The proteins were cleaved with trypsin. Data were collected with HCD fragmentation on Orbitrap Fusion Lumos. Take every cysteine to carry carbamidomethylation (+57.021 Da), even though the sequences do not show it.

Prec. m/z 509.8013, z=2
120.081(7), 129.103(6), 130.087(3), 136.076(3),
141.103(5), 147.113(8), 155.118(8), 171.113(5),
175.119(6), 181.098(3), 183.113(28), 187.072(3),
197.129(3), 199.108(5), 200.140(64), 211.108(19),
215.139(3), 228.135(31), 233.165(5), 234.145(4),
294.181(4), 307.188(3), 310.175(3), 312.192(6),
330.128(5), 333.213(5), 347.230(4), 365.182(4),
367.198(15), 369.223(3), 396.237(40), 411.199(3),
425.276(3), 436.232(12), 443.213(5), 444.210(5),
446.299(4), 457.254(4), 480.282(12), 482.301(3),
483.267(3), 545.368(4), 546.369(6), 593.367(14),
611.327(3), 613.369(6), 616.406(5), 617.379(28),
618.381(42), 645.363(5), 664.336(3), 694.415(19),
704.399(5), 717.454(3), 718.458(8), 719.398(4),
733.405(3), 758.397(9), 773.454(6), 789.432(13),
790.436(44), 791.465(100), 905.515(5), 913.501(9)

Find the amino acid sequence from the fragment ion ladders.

Precursor: m/z 509.8013; charge: 2+; neutral mass: 1017.588 Da.

y series read C-terminus first; origin at water plus a proton (19.018):
y1 147.113: +128.095 = K
y2 310.175: +163.062 = Y
y3 367.198: +57.023 = G
y4 480.282: +113.084 = L/I
y5 593.367: +113.085 = L/I
y6 694.415: +101.048 = T
y7 791.465: +97.050 = P
y8 905.515: +114.050 = N
From the end of the y ladder to the whole peptide (MH+): 113.08 = L/I

The sequence assigned to this spectrum is LNPTLLGYK, and its computed mass is 1017.586 Da. The mass differences alone cannot distinguish L from I.

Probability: 99%
Labelled peaks: 129.103 y1-18, 130.087 y1-17, 136.076 imm(Y), 147.113 y1, 171.113 internal LG, 181.098 internal PT-18, 197.129 internal TL-18, 199.108 internal PT, 200.140 a2, 211.108 b2-17, 215.139 internal TL, 228.135 b2, 294.181 internal PTL-18, 310.175 y2, 312.192 internal PTL, 367.198 y3, 396.237 y7(2+), 425.276 internal PTLL, 480.282 y4, 482.301 internal PTLLG, 593.367 y5, 645.363 internal PTLLGY, 694.415 y6, 773.454 y7-18, 791.465 y7, 905.515 y8
Likely co-fragmented peptide: EGLTAVISVK, charge 2, m/z 508.80; its peaks: 187.072 b2, 333.213 y3, 446.299 y4, 545.368 y5, 616.406 y6, 717.454 y7